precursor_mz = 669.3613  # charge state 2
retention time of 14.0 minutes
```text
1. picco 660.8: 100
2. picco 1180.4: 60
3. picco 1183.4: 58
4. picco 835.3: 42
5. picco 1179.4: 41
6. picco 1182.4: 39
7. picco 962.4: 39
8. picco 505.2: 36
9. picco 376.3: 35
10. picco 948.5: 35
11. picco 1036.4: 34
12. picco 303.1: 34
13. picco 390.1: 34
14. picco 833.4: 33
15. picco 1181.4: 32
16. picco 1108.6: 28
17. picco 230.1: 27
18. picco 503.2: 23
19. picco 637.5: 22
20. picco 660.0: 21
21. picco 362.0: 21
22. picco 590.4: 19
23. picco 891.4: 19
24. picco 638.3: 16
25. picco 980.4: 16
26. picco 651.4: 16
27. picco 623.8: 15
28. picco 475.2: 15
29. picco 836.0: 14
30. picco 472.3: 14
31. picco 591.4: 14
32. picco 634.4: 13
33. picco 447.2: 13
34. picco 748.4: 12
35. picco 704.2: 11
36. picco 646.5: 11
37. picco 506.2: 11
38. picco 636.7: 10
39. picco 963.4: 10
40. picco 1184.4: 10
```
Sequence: [+229.1629]-C[+57.0215]LSNEEK[+229.1629] - 99%
Matched intensity: 35%
Bonds covered: 6 of 6
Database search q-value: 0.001
Observed mass: 1336.708 Da
Identified fragments:
- 376.3: y1
- 390.1: b1
- 475.2: a2
- 503.2: b2
- 505.2: y2
- 506.2: y2+i
- 590.4: b3
- 634.4: y3
- 704.2: b4
- 748.4: y4
- 833.4: b5
- 835.3: y5
- 948.5: y6
- 962.4: b6
- 963.4: b6+i

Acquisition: Species in the dataset: Homo sapiens and Mus musculus. Proteins were subjected to digestion with trypsin. Peptides were fragmented with CID. MS2 resolution: low (0.5 m/z tolerance).